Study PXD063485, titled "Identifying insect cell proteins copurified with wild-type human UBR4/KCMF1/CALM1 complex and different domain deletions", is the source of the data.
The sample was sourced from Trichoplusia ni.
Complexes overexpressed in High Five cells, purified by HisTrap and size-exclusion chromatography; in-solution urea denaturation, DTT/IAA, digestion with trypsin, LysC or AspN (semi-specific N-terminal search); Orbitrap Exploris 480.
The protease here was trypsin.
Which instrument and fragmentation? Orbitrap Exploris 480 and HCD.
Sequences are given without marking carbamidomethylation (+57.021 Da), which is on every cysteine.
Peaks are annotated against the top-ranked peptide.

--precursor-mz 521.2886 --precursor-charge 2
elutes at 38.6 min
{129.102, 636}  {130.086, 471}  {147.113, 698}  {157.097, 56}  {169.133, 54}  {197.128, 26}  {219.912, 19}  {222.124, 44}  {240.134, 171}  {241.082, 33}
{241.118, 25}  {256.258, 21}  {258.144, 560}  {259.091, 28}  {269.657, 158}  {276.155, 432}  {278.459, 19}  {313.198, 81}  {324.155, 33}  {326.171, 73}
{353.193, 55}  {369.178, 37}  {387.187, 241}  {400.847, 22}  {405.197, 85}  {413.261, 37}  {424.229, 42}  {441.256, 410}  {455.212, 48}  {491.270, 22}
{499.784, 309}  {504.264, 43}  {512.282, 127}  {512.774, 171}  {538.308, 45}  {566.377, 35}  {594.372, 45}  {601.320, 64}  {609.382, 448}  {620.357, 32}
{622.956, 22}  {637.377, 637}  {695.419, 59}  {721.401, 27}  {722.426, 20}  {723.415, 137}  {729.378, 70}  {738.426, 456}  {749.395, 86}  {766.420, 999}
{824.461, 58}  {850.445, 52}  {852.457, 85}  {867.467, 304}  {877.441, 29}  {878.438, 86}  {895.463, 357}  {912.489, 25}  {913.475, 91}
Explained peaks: y1 = 147.113 | y2 = 276.155 | y3 = 405.197 | y4 = 504.264 | y5 = 601.320 | y7 = 729.378 | b1 = 157.097 | b2 = 313.198 | b4 = 441.256 | b5 = 538.308 | b5++ = 269.657 | b6 = 637.377 | b7 = 766.420 | b8 = 895.463 | y1-NH3 = 130.086 | y2-H2O = 258.144 | y3-H2O = 387.187 | y8-H2O = 867.467 | b3-NH3 = 353.193 | b4-NH3 = 424.229 | b7-NH3 = 749.395 | b8-NH3 = 878.438 | a1 = 129.102 | a4 = 413.261 | a6 = 609.382 | a7 = 738.426 | parent-H2O++ = 512.282 | parent-NH3++ = 512.774 | PV-CO internal = 169.133 | PV internal = 197.128 | EE-H2O internal = 241.082 | EE internal = 259.091 | PVE internal = 326.171 | PVEE internal = 455.212
Peptide call: [+43.0058]-LRGAPVEEK [probable, 90%]
Modified residues: carbamylation on the N-terminus | Formula: C44H76N14O15 | Calculated monoisotopic mass: 1040.5615 Da | Cleavages seen: 7 of 8 | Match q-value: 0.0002 | Precursor neutral mass: 1040.563 Da